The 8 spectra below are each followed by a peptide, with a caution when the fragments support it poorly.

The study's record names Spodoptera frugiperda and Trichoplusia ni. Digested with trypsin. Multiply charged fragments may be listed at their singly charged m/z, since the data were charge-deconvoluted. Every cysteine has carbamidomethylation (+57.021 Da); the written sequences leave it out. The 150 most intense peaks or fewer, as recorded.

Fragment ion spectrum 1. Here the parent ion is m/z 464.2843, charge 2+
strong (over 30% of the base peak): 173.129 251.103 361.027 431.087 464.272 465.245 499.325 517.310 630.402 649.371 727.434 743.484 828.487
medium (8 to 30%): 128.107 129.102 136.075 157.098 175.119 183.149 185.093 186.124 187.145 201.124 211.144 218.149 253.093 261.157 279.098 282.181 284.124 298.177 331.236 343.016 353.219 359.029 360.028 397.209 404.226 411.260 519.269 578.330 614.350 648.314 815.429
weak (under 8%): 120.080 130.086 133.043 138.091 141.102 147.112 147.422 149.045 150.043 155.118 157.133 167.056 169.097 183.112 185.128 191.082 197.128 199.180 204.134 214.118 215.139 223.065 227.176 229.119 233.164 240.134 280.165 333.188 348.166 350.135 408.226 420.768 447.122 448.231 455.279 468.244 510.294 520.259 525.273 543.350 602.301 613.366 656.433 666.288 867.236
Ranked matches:
1. SPLLLAASR: 95%
Error: -0.9 ppm
Backbone bonds with an ion: 7 of 8
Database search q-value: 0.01
Observed mass: 926.554 Da
Residues the ladder does not order: A7-S8
Assigned peaks: 517.310 [y5]; 630.402 [y6]; 743.484 [y7]; 404.226 [y4]; 298.177 [b3]; 185.093 [b2]; 157.098 [a2]; 175.119 [y1]; 411.260 [b4]; 333.188 [y3]; 420.768 [y8 2+]; 613.366 [y6-NH3]; 280.165 [b3-H2O]; 455.279 [parent-H2O 2+]

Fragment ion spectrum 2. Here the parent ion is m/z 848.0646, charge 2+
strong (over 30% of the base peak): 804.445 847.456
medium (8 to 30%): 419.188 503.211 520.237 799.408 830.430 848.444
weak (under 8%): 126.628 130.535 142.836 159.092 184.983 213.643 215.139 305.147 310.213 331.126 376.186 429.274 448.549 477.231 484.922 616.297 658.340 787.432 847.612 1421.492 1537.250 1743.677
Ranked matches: unidentified
Observed mass: 1694.115 Da

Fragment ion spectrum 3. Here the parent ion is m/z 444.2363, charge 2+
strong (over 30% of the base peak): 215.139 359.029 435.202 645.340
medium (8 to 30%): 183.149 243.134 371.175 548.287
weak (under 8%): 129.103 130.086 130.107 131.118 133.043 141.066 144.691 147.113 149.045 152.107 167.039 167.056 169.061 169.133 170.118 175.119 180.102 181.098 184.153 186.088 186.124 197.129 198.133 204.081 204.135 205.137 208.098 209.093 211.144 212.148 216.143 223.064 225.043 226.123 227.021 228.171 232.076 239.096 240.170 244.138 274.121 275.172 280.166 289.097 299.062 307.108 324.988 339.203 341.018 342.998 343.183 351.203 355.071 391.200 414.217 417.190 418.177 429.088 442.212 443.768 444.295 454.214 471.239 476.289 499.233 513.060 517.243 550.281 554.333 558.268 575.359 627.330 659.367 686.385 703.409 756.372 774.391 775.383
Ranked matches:
1. LEPICAGK: 99%
Error: -0.2 ppm
Backbone bonds with an ion: 6 of 7
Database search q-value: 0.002
Observed mass: 886.458 Da
Residues the ladder does not order: L1-E2
Assigned peaks: 645.340 [y6]; 215.139 [a2]; 435.202 [y4]; 548.287 [y5]; 243.134 [b2]; 371.175 [internal PIC]; 183.149 [internal PI-CO]; 442.212 [internal PICA]; 275.172 [y3]; 211.144 [internal PI]; 204.135 [y2]; 216.143 [a2 isotope]; 756.372 [y7-H2O]; 499.233 [internal PICAG]; 129.103 [y1-H2O]; 289.097 [internal CAG]; 232.076 [internal CA]; 418.177 [y4-NH3]; 147.113 [y1]; 186.124 [y2-H2O]; 133.043 [immonium C(cam)]; 417.190 [y4-H2O]; 244.138 [b2 isotope]; 184.153 [internal PI-CO isotope]; 274.121 [internal IC]; 204.081 [internal CA-CO]; 130.086 [y1-NH3]; 212.148 [internal PI isotope]; 205.137 [y2 isotope]; 130.107 [y1-H2O isotope]

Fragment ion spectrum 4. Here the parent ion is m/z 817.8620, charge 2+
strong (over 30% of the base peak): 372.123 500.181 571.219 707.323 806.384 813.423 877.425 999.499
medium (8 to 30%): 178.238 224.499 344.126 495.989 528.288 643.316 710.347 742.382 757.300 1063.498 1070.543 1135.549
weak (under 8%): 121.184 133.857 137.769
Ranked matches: no reliable match
Observed mass: 1633.709 Da

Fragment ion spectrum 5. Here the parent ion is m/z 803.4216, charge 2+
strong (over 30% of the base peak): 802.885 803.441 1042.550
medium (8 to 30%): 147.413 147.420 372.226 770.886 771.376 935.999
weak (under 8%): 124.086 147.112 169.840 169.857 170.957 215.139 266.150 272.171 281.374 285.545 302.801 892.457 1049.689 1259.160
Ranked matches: no confident match
Observed mass: 1604.829 Da

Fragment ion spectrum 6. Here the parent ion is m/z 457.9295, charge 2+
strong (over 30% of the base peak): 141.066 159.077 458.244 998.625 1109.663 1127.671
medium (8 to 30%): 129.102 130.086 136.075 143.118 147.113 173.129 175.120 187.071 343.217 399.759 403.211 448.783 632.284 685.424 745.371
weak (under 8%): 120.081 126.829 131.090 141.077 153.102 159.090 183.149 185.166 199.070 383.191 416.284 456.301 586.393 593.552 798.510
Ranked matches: no peptide assigned
Observed mass: 913.844 Da

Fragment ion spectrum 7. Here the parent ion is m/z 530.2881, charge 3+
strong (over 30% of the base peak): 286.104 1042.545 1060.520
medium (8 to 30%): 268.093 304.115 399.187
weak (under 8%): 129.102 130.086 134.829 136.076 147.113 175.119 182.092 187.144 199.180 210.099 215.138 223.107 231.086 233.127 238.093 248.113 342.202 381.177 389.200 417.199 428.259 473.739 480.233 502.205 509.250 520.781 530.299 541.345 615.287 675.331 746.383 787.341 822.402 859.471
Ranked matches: not identified
Observed mass: 1587.842 Da

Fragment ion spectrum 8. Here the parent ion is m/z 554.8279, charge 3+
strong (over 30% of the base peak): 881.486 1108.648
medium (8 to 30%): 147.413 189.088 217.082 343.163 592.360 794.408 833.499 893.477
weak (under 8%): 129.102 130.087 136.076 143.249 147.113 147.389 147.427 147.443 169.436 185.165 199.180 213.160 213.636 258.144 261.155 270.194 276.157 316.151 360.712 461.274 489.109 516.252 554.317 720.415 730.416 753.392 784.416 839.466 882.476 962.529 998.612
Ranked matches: not identified
Observed mass: 1661.462 Da